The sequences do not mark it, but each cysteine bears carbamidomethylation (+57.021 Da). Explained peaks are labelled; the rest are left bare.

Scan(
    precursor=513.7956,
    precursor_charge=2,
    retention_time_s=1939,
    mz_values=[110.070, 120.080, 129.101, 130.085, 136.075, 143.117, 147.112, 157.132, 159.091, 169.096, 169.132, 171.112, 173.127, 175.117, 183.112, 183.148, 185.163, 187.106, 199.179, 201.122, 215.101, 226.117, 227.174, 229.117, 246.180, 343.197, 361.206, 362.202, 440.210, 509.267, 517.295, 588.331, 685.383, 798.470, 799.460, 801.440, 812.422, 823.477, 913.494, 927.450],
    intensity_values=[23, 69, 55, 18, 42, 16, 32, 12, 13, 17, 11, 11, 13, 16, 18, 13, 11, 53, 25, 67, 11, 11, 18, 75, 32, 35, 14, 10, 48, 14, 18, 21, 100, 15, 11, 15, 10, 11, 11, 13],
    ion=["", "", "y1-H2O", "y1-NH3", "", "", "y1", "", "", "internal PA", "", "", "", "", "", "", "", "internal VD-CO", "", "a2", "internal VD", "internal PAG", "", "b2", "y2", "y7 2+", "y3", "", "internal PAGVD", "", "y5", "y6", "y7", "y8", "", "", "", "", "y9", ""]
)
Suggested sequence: LDLPAGVDVK - 99%
Monoisotopic mass: 1025.5757 Da; Precursor error: +0.9 ppm; Intensity explained: 62%; Cleavages seen: 8 of 9; Measured neutral mass: 1025.577 Da

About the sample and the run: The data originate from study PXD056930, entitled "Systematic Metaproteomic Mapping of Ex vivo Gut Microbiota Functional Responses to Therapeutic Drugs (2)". Conditions of this sample: organism: human gut metagenome; material: feces (ex vivo cultured gut microbiota). Proteins were proteolysed with trypsin. Data were collected with HCD fragmentation on Orbitrap Exploris 480.